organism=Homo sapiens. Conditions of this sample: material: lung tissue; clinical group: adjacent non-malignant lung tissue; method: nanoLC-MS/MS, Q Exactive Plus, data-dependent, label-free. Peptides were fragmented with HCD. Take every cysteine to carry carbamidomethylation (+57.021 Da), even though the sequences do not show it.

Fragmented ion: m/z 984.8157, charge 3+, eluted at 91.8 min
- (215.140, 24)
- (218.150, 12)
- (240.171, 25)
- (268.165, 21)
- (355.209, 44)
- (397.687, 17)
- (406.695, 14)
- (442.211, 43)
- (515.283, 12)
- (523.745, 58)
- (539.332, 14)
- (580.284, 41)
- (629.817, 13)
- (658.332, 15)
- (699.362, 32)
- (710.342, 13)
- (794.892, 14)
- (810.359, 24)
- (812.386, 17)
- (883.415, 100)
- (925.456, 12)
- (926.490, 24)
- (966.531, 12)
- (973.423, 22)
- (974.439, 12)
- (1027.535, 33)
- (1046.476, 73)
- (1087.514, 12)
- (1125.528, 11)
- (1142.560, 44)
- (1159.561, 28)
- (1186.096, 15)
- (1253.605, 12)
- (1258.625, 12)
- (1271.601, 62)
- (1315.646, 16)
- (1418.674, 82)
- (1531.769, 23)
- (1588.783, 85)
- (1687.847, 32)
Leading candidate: (+42.01)-M(+15.99)ALQEASEAYLVGLFEDTNLCAIHAK - fairly confident
Chemical formula: C129H202N32O43S2; Calculated mass: 2951.4045 Da; Protein match: Histone H3.2 (H3C15, Q71DI3); Residues: 91-116; Species: Homo sapiens; Measured neutral mass: 2951.425 Da; Residues whose order the peaks leave open: M1-L11, N19-L20, A22-I23, A25-K26
Fragment matches: 218.150 -> y2, 355.209 -> y3, 539.332 -> y5, 699.362 -> y6, 794.892 -> y14^2, 926.490 -> y8, 1027.535 -> y9, 1125.528 -> y10-NH3, 1142.560 -> y10, 1253.605 -> y11-H2O, 1271.601 -> y11, 1418.674 -> y12, 1531.769 -> y13, 1588.783 -> y14, 1687.847 -> y15